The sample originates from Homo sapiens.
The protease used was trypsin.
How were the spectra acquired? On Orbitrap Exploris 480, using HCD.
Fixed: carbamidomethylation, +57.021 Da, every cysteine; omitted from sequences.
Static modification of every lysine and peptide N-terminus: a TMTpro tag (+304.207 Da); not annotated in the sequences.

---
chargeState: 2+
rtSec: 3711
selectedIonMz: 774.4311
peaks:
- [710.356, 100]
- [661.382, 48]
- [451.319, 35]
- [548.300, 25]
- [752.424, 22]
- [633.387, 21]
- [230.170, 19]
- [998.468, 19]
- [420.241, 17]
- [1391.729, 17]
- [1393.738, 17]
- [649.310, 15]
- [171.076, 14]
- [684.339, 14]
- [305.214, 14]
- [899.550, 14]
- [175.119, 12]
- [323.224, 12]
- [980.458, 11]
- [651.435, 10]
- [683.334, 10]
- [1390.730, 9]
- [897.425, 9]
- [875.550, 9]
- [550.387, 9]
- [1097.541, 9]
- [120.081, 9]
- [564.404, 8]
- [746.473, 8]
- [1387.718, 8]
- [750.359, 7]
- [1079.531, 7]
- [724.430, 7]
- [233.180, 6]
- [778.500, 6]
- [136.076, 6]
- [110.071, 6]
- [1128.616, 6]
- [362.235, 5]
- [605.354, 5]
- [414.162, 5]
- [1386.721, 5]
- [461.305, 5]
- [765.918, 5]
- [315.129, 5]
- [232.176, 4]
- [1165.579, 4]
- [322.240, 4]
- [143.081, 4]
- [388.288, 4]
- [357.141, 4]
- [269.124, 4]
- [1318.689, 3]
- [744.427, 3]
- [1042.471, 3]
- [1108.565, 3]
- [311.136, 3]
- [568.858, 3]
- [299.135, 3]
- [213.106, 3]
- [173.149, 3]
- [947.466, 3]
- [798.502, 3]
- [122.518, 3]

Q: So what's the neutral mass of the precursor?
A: Using (m/z − 1.00728) × 2, the mass is 1546.848 Da.

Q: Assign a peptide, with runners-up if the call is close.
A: {"DNDTFTVK": "99%"}

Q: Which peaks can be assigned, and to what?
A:
451.319 y1
998.468 b6
420.241 b1
649.310 b3
305.214 tag ion
899.550 y5
980.458 b6-H2O
651.435 y3
897.425 b5
550.387 y2
1097.541 b7
120.081 Imm-F
750.359 b4
1079.531 b7-H2O
1128.616 y7
765.918 precursor-NH3++
798.502 y4

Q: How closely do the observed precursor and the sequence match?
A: theoretical_mz=774.4317; error=-0.8 ppm.